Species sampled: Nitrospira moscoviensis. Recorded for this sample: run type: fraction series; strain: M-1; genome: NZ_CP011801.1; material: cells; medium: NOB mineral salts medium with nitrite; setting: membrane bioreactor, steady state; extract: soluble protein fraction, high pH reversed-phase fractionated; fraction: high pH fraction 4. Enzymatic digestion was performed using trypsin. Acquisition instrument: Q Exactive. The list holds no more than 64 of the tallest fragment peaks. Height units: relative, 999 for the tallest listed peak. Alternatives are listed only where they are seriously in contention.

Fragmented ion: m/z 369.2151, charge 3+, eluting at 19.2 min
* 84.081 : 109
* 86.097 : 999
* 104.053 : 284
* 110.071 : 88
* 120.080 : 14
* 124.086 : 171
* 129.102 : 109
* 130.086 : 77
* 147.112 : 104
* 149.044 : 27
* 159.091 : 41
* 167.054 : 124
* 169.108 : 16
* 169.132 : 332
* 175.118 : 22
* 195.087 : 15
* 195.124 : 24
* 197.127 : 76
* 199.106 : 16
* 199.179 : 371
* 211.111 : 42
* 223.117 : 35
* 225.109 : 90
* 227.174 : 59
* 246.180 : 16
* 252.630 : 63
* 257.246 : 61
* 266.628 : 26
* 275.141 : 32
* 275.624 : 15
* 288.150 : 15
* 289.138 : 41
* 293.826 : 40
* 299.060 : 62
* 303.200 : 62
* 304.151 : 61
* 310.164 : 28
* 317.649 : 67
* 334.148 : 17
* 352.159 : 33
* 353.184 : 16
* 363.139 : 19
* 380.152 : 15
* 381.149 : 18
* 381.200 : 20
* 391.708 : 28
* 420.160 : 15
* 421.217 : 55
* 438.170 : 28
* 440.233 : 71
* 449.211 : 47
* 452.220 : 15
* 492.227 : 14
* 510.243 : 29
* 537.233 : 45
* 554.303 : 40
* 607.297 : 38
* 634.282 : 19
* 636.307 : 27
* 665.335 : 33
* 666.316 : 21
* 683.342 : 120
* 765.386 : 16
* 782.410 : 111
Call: ILPVENHGVK - 0.99
Mods: none; Monoisotopic mass: 1104.6291 Da; Backbone bonds with an ion: 7 of 9; From protein: Iron-sulfur cluster carrier protein (mrp, A0A0K2GD16); Residues: 84-93; Observed mass: 1104.623 Da
Peak assignments: {"84.081": "imm. K-NH3", "86.097": "imm. L/I", "110.071": "imm. H", "129.102": "y1-H2O", "130.086": "y1-NH3", "147.112": "y1", "169.132": "internal PV-CO", "195.087": "internal HG", "197.127": "internal PV", "199.179": "a2", "227.174": "b2", "246.180": "y2", "293.826": "y8^3", "303.200": "y3", "363.139": "internal ENH-H2O", "381.149": "internal ENH", "391.708": "y7^2", "438.170": "internal ENHG", "440.233": "y8^2", "554.303": "y5", "665.335": "y6-H2O", "666.316": "y6-NH3", "683.342": "y6", "765.386": "y7-NH3", "782.410": "y7"}